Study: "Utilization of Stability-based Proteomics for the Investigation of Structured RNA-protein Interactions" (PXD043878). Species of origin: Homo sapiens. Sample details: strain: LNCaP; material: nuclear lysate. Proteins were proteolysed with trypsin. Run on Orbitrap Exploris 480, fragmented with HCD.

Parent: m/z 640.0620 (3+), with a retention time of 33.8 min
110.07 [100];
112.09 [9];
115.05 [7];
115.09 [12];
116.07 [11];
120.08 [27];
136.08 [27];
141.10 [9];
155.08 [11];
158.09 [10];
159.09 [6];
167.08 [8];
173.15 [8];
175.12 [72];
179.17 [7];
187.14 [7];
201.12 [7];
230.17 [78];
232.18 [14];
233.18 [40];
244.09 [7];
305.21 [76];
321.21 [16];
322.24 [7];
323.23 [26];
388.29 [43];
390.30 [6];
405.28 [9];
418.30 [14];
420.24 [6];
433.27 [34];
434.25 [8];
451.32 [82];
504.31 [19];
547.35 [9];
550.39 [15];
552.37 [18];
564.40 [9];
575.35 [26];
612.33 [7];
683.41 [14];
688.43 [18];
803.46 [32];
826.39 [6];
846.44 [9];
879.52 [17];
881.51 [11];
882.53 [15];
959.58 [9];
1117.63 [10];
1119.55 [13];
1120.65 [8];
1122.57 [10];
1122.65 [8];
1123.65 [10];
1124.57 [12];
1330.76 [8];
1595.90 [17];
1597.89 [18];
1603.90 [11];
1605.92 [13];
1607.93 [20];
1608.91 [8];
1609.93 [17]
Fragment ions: 451.32 [y1] | 552.37 [y2] | 683.41 [y3] | 433.27 [b1] | 504.31 [b2] | 575.35 [b3] | 688.43 [b4] | 803.46 [b5] | 405.28 [a1] | 547.35 [a3] | 959.58 [precursor^2+] | 305.21 [intact tag]
Match: (+304.21)-QAAIDK(+304.21)MTK(+304.21) (confidence 99%)
PTMs: a TMTpro tag on the N-terminus, a TMTpro tag on K6 and a TMTpro tag on K9
Monoisotopic mass: 1917.1539 Da
Bonds covered: 8 of 8
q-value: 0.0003
Residues whose order the peaks leave open: none